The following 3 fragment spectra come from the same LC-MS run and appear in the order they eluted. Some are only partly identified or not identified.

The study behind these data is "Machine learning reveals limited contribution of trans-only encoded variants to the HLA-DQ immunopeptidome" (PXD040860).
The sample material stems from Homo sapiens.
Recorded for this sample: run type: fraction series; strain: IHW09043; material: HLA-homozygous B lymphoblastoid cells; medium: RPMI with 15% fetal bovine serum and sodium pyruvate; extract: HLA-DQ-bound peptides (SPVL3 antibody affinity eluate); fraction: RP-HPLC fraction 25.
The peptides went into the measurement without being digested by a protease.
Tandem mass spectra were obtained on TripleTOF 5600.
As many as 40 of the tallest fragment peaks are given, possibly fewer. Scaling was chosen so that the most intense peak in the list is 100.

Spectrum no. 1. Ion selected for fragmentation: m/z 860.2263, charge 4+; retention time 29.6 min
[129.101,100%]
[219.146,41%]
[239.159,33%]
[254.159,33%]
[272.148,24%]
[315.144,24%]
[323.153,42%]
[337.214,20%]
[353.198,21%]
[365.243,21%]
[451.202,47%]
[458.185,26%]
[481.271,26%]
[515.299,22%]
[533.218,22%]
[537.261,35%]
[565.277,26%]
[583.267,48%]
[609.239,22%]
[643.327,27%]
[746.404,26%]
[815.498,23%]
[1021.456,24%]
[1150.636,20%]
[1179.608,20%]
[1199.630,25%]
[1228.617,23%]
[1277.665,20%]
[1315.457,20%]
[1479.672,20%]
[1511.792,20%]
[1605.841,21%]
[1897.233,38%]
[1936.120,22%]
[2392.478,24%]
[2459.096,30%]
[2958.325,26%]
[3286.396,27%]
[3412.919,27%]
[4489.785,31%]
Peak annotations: nothing assigned
Assignment: not identified

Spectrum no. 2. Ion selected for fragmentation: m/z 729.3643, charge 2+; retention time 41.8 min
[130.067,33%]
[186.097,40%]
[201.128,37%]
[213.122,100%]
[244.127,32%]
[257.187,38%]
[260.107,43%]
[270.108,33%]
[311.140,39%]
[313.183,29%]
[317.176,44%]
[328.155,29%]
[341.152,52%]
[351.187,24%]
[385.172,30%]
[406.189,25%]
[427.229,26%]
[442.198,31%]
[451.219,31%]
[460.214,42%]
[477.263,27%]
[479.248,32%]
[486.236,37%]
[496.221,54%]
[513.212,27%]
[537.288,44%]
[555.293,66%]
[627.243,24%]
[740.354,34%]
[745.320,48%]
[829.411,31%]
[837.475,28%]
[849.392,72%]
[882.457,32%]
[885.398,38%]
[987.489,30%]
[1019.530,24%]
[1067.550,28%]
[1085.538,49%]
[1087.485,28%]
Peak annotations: nothing assigned
Assignment: no confident match

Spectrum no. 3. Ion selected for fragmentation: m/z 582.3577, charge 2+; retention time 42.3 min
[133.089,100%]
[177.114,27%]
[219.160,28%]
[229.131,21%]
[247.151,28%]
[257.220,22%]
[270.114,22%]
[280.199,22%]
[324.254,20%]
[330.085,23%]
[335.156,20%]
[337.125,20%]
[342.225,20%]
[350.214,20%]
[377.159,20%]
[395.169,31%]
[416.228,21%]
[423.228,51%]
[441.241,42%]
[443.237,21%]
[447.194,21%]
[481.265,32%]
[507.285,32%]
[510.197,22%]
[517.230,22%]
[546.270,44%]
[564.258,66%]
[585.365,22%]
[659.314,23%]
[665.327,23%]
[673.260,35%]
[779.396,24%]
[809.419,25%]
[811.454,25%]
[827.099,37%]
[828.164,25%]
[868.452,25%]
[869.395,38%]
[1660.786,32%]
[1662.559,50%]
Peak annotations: nothing assigned
Assignment: unassigned